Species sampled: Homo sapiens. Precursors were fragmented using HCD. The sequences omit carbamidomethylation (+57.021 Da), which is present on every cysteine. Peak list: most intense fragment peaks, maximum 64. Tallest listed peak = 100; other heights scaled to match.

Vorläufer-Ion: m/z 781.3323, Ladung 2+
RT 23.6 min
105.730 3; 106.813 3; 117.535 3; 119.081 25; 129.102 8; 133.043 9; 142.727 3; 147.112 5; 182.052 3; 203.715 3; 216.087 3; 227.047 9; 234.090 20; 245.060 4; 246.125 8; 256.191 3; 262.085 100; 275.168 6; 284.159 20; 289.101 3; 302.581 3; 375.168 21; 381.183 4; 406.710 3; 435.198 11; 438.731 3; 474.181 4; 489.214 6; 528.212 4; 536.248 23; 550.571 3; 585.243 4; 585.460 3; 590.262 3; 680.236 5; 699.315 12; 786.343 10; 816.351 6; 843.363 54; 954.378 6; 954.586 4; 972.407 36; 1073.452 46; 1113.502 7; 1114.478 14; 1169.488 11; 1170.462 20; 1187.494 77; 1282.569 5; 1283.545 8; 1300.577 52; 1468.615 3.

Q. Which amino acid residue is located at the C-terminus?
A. K, that is, lysine.

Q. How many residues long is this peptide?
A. Residues: 13.

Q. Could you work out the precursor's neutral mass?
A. 1560.650 Da, obtained as 2 × (m/z − 1.00728).

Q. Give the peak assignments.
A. {"147.112": "y1", "275.168": "y2", "435.198": "y3", "536.248": "y4", "699.315": "y5", "786.343": "y6", "843.363": "y7", "972.407": "y8", "1073.452": "y9", "1187.494": "y10", "1300.577": "y11", "262.085": "b2", "375.168": "b3", "489.214": "b4", "590.262": "b5", "129.102": "y1-H2O", "1169.488": "y10-H2O", "1170.462": "y10-NH3", "585.243": "y10-H2O^2", "1282.569": "y11-H2O", "1283.545": "y11-NH3", "234.090": "a2", "133.043": "immonium C(cam)"}

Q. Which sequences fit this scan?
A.
- TCINTEGSYTCQK - 0.99

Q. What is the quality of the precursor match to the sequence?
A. Referenced to the computed m/z of 781.3347, the error is -3.1 ppm.

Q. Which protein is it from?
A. Fibulin-1 (FBLN1, P23142), residues 324 to 336.